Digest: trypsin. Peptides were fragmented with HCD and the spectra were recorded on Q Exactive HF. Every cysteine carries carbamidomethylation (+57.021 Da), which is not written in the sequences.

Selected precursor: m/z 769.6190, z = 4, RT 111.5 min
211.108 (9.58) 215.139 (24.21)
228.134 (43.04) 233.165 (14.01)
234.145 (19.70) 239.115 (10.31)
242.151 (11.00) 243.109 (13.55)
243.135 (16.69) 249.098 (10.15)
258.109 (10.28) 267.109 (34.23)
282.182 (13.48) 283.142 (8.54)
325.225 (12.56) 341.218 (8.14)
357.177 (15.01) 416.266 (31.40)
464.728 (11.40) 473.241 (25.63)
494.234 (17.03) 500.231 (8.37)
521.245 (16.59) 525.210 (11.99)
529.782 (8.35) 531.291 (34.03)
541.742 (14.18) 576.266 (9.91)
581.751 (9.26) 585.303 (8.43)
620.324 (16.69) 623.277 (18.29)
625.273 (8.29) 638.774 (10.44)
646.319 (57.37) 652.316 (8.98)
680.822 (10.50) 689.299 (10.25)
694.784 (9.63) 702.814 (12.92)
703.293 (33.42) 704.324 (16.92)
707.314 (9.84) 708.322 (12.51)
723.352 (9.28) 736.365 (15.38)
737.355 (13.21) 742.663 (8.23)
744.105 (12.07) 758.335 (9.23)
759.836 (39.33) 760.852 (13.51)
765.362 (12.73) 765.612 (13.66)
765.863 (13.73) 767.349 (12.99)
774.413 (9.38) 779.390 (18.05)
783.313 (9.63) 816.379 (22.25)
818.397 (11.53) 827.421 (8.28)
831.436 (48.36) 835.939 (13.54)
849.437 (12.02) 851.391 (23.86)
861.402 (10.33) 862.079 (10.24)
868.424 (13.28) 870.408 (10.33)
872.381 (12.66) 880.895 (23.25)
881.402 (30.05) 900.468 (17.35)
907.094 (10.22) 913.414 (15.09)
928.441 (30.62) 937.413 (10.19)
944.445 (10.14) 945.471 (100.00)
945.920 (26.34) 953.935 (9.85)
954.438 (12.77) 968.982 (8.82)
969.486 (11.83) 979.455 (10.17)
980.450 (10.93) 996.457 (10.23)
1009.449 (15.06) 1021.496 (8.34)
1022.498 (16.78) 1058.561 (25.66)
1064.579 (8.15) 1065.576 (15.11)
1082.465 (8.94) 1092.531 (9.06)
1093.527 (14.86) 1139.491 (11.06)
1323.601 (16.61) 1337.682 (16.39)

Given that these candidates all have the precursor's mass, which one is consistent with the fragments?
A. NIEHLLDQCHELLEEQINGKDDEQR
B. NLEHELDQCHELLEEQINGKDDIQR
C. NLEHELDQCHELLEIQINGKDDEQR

Candidate B.

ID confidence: 0.99
Assigned peaks: 945.471: y8, 646.319: y5, 831.436: y7, 228.134: b2, 759.836: b12^2+, 267.109: internal EH, 531.291: y4, 703.293: b11^2+, 416.266: y3, 928.441: y8-NH3, 881.402: b14^2+ isotope, 1058.561: y9, 473.241: y8^2+, 215.139: internal LE-CO, 851.391: b7, 880.895: b14^2+, 816.379: b13^2+, 623.277: b5, 779.390: y13^2+, 900.468: y15^2+, 494.234: b4, 243.135: internal LE, 736.365: b6, 1009.449: b16^2+, 357.177: b3, 765.863: prec-NH3^4+ 2nd isotope, 765.612: prec-NH3^4+ isotope, 835.939: y14^2+, 765.362: prec-NH3^4+, 872.381: b14-NH3^2+, 969.486: y16^2+ isotope, 818.397: y20^3+, 464.728: y8-NH3^2+, 1139.491: b9, 242.151: internal QI, 980.450: b8 isotope, 638.774: b10^2+, 861.402: y21^3+, 239.115: internal EH-CO, 258.109: internal EQ, 907.094: y22^3+, 979.455: b8, 249.098: internal EH-H2O, 694.784: b11-NH3^2+, 211.108: b2-NH3, 774.413: y6, 968.982: y16^2+, 585.303: y10-NH3^2+, 529.782: y9^2+, 827.421: y14-NH3^2+